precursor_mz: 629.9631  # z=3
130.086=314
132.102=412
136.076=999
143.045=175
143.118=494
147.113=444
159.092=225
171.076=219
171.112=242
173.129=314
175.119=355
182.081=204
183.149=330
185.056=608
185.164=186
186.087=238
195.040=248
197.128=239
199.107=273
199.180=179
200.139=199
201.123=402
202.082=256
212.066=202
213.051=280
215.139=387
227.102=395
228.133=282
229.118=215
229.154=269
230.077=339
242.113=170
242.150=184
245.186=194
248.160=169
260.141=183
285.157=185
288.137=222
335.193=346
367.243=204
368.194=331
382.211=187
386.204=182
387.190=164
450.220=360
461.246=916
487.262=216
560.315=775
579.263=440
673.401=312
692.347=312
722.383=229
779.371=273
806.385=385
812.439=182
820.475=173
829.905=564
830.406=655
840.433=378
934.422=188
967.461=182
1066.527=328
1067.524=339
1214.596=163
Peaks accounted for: 830.406 y14 2+ iso1 | 829.905 y14 2+ | 147.113 y1 | 579.263 y5 | 806.385 y7 | 450.220 y4 | 335.193 y3 | 230.077 b2 | 130.086 y1-NH3 | 692.347 y6 | 213.051 b2-NH3 | 202.082 a2 | 722.383 internal PLRPEE | 367.243 internal PLR | 212.066 b2-H2O | 934.422 b8-NH3 | 248.160 y2
Peptide call: DNPLRPEEMNLEDSTK [confident]
PTMs: none; Mass error: -0.3 ppm; Intensity explained: 28%; Cleavages seen: 8 of 15; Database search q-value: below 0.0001; Protein match: Calcium-transporting ATPase (atp2a1, Q642Z0); Observed mass: 1886.867 Da; Residues whose order the peaks leave open: D1-N2, P3-M9

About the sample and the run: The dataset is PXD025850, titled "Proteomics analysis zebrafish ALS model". Species of origin: Danio rerio. Sample conditions: material: whole larvae; time: 6 days post fertilization. Proteins were proteolysed with trypsin. Instrument for these spectra: Q Exactive.